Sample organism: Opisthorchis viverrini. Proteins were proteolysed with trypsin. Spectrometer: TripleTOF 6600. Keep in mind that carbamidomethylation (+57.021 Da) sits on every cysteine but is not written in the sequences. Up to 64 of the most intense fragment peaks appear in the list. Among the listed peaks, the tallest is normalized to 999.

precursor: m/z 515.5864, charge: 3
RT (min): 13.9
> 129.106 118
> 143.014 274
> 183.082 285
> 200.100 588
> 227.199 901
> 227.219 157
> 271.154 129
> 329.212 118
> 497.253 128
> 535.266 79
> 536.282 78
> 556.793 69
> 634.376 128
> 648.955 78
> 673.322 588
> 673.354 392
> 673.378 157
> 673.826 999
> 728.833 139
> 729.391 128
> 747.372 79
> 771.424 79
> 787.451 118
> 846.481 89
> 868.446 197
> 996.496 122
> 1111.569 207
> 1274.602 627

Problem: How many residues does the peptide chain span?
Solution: Length: 14 residues.

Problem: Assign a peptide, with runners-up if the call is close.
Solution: AQAYDQPHVTATSR 99%

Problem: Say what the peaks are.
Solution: 183.082 (b2-NH3), 200.100 (b2), 535.266 (y5), 634.376 (y6), 673.322 (y12++), 728.833 (y13-NH3++), 771.424 (y7), 868.446 (y8), 996.496 (y9), 1111.569 (y10), 1274.602 (y11)

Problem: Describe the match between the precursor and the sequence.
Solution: That is an error of -0.4 ppm, since the calculated m/z is 515.5866.